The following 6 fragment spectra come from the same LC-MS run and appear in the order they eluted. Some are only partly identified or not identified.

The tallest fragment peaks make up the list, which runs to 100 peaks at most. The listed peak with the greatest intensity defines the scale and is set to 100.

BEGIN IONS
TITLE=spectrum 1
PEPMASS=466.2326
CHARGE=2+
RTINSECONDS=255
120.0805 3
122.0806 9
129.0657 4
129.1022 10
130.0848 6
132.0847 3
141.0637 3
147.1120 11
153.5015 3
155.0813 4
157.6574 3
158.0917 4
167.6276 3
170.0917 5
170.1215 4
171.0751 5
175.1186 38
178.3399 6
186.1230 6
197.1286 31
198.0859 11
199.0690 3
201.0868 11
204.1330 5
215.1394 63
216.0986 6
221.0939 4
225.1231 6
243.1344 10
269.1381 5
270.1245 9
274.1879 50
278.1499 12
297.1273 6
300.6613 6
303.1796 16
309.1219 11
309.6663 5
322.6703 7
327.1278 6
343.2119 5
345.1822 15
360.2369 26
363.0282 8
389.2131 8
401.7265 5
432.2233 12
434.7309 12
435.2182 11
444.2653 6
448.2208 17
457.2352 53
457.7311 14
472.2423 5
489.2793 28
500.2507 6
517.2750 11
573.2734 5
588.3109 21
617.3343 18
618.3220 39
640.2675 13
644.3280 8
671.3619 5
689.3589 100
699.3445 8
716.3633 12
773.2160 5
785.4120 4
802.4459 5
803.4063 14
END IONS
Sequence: QSQAQDVR (0.99)
Formula: C36H62N14O15 | Calculated mass: 930.4519 Da | Precursor mass error: -1.4 ppm | Share of listed intensity explained: 29%
Ion assignments:
y1-NH3 158.0917
y1 175.1186
b2-H2O 198.0859
b2-NH3 199.0690
b2 216.0986
y2 274.1879
b3-NH3 327.1278
y3 389.2131
precursor-H2O++ 457.2352
y4-NH3 500.2507
y4 517.2750
y5 588.3109
b6-H2O 640.2675
y6-NH3 699.3445
y6 716.3633
y7 803.4063

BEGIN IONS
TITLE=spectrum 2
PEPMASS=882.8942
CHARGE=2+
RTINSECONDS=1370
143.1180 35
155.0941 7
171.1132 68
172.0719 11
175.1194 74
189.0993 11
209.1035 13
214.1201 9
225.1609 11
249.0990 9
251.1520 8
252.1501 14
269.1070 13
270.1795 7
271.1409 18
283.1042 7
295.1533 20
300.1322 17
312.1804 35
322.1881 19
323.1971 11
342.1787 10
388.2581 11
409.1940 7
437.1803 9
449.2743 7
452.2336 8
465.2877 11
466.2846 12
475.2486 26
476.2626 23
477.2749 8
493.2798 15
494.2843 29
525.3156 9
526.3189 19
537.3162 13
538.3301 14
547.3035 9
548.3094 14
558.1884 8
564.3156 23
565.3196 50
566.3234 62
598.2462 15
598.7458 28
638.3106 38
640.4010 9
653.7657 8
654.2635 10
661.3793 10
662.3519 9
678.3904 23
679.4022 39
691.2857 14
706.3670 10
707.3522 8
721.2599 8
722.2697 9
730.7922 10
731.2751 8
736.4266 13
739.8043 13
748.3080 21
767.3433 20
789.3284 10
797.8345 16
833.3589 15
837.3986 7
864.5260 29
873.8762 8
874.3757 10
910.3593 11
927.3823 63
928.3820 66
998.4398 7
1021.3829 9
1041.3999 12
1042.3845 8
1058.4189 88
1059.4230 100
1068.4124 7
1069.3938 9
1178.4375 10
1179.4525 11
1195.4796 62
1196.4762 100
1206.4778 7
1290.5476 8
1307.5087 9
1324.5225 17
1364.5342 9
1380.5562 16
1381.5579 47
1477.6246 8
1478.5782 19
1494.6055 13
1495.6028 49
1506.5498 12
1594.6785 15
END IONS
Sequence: VAVNGQ[+0.9840]HMC[+57.0215]EYYHR (0.85)
Formula: C75H109N23O23S2 | Calculated mass: 1763.7508 Da | Precursor mass error: +13.0 ppm | Share of listed intensity explained: 55%
Ion assignments:
a2 143.1180
b2 171.1132
internal NG 172.0719
y1 175.1194
internal VN 214.1201
internal HM 269.1070
b3 270.1795
internal VNG 271.1409
y2-NH3 295.1533
y2 312.1804
internal AVNG 342.1787
y3 475.2486
y8++ 598.2462
y4 638.3106
y9-H2O++ 653.7657
y9-NH3++ 654.2635
y10++ 691.2857
b7 707.3522
y11++ 748.3080
y5 767.3433
y12-NH3++ 789.3284
y12++ 797.8345
y13++ 833.3589
precursor-H2O++ 873.8762
precursor-NH3++ 874.3757
y6-NH3 910.3593
y6 927.3823
y6 M+1 928.3820
b9 998.4398
y7-NH3 1041.3999
y7 1058.4189
y7 M+1 1059.4230
y8-NH3 1178.4375
y8 1195.4796
b11 1290.5476
y9-NH3 1307.5087
y9 1324.5225
y10-NH3 1364.5342
y10 1381.5579
y11-NH3 1478.5782
y11 1495.6028
y12 1594.6785

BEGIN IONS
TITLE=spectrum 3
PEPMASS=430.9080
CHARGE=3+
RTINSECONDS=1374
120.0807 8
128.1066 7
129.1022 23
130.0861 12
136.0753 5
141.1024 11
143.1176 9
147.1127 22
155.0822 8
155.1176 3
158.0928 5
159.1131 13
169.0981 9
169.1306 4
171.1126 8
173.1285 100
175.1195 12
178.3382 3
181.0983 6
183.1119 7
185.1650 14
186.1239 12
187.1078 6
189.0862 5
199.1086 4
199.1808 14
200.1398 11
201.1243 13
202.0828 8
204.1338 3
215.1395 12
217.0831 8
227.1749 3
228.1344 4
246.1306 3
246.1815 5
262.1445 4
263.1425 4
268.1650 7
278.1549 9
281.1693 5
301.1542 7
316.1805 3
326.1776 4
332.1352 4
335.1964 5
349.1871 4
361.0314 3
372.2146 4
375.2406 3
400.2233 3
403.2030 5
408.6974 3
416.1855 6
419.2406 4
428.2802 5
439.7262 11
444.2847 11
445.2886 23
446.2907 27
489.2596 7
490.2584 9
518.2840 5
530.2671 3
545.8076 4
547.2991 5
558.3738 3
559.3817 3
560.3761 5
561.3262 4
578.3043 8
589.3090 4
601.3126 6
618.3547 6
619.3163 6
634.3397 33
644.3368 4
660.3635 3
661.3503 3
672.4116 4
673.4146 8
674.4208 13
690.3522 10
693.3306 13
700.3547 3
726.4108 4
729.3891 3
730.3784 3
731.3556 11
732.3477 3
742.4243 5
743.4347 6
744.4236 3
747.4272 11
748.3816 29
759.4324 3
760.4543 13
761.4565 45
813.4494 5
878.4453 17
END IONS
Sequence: SILVK[+57.0215]DTQAMK (0.75)
Ion assignments:
y1-H2O 129.1022
y1-NH3 130.0861
y1 147.1127
a2 173.1285
b2-H2O 183.1119
b2 201.1243
y2 278.1549
internal TQA 301.1542
y3 349.1871
internal VK[+57.0215]D 400.2233
y7++ 439.7262
y8++ 489.2596
y9++ 545.8076
y5 578.3043
y6 693.3306
y7 878.4453

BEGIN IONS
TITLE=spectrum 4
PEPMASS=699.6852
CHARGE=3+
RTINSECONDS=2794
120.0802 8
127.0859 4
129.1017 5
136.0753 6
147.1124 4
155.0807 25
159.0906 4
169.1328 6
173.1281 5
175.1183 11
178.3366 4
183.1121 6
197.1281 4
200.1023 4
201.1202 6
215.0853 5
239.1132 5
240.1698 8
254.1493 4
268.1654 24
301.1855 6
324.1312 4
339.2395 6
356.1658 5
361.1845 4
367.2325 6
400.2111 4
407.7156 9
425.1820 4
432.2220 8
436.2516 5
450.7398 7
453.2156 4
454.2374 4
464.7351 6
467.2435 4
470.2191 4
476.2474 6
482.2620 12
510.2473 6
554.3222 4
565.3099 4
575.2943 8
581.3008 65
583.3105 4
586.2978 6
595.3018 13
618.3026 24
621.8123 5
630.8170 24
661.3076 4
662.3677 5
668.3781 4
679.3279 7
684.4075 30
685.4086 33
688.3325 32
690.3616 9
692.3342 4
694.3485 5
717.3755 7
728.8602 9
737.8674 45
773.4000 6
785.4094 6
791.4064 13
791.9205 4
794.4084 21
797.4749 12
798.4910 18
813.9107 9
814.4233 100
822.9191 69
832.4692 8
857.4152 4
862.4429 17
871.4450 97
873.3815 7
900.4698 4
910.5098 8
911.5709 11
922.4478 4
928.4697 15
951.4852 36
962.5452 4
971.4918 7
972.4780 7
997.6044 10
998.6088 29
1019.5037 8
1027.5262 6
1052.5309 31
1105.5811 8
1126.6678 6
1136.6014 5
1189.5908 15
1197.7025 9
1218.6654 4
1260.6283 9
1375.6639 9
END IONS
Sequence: C[+39.9949]VLPGLVDAHTHPVWAGER (0.70)
Ion assignments:
internal PG-CO 127.0859
internal PG 155.0807
imm(W) 159.0906
internal PV-CO 169.1328
y1 175.1183
internal PV 197.1281
a2 215.0853
internal HT 239.1132
internal LPG 268.1654
internal DAH 324.1312
b3 356.1658
y3 361.1845
internal VLPG 367.2325
y7++ 407.7156
internal DAHT 425.1820
y4 432.2220
b4 453.2156
y8-H2O++ 467.2435
y8++ 476.2474
internal PGLVD 482.2620
y16+++ 581.3008
y10-H2O++ 586.2978
y10++ 595.3018
y5 618.3026
y11-H2O++ 621.8123
y11++ 630.8170
y12-H2O++ 679.3279
y12++ 688.3325
y6 717.3755
y13-H2O++ 728.8602
y13++ 737.8674
y14-H2O++ 785.4094
y14++ 794.4084
y15-H2O++ 813.9107
y7 814.4233
y15++ 822.9191
y16-H2O++ 862.4429
y16++ 871.4450
y8 951.4852
y9 1052.5309
y10 1189.5908
y11 1260.6283
y12 1375.6639

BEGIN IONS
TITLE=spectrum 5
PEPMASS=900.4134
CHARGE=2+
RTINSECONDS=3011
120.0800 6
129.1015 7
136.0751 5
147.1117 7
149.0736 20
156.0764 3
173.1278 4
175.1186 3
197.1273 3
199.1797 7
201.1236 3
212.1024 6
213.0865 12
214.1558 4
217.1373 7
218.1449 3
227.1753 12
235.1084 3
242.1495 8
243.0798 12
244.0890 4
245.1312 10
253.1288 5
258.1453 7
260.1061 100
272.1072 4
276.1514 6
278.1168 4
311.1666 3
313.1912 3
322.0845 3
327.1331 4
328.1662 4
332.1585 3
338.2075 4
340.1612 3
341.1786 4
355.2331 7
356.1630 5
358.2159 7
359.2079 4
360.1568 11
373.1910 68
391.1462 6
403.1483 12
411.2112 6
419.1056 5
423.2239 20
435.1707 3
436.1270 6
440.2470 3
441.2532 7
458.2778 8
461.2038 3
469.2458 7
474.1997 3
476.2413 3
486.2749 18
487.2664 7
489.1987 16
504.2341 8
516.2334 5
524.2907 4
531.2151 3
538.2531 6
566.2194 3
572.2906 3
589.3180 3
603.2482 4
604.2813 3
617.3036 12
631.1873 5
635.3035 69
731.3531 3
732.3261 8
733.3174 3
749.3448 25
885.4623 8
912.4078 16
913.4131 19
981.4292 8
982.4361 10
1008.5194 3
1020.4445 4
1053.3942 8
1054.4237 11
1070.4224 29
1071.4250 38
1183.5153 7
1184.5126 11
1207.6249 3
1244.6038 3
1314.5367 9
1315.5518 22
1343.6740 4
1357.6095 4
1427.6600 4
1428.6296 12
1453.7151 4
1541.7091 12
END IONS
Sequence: none found

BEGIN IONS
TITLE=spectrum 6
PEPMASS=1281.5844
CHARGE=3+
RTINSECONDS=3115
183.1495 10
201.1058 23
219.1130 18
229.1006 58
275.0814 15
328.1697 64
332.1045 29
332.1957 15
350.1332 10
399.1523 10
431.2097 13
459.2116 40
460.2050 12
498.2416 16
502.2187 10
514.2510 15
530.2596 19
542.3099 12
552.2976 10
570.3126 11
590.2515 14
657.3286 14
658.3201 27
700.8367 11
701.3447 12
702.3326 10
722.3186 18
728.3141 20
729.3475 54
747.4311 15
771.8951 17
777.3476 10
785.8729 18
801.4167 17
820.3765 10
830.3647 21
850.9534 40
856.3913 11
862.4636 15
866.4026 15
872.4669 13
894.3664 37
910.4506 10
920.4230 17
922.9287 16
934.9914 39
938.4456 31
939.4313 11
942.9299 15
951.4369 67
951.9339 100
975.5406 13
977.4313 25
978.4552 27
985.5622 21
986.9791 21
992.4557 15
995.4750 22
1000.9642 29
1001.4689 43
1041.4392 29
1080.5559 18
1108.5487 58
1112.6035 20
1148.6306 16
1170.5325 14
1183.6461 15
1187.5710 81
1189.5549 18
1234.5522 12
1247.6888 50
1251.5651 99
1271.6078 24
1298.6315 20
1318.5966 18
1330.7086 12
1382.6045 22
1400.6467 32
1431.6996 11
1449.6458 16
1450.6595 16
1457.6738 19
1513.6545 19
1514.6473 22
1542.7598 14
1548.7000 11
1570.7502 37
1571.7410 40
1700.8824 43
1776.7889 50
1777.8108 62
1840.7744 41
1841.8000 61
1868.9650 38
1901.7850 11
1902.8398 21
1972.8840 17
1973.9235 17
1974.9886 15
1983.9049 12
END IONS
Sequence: AFITHSGSHGIYEGIC[+57.0215]NGVPMVMMPLFGDQM[+15.9949]DNAK isolated at M+2 (0.95)
Formula: C166H254N44O51S5 | Calculated mass: 3839.7238 Da | Share of listed intensity explained: 60%
Ion assignments:
b2-H2O 201.1058
b2 219.1130
internal VPM 328.1697
internal C[+57.0215]NG 332.1045
b3 332.1957
internal YEG 350.1332
internal PMVM 459.2116
b10++ 498.2416
y5-CH4SO 530.2596
a5 542.3099
b5-H2O 552.2976
b5 570.3126
internal PMVMM 590.2515
b6 657.3286
internal PLFGDQ 658.3201
b13++ 700.8367
b13++ M+1 701.3447
y6 722.3186
b14++ 729.3475
b15++ 785.8729
y8-CH4SO 830.3647
y8 894.3664
a9 910.4506
b9-H2O 920.4230
b17++ 922.9287
b9 938.4456
b18-NH3++ 942.9299
b18++ 951.4369
b18++ M+1 951.9339
y9-CH4SO 977.4313
b19-NH3++ 992.4557
b10 995.4750
b19++ 1000.9642
b19++ M+1 1001.4689
y9 1041.4392
a11 1080.5559
b11 1108.5487
y11-CH4SO 1187.5710
y11-NH3 1234.5522
y11 1251.5651
b12 1271.6078
y12 1382.6045
b13 1400.6467
y13-CH4SO 1449.6458
y13-CH4SO M+1 1450.6595
b14 1457.6738
y13 1513.6545
y13 M+1 1514.6473
a15 1542.7598
b15 1570.7502
b15 M+1 1571.7410
y16 1840.7744
b19-NH3 1983.9049

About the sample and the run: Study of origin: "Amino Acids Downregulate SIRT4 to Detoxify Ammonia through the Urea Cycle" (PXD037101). Species: Mus musculus. The study asks how amino acids regulate ammonia removal and shows that SIRT4 removes lysine carbamylation from ornithine transcarbamylase (OTC K307) to inactivate it. These two runs are carbamyl-lysine-enriched peptide analyses of mouse liver, used to screen for carbamylated proteins. Sample details: material: liver; extract: carbamyl-lysine peptide immunoenrichment. Proteins were cut into peptides with trypsin. Tandem mass spectra were obtained on Orbitrap Fusion Lumos by means of HCD fragmentation.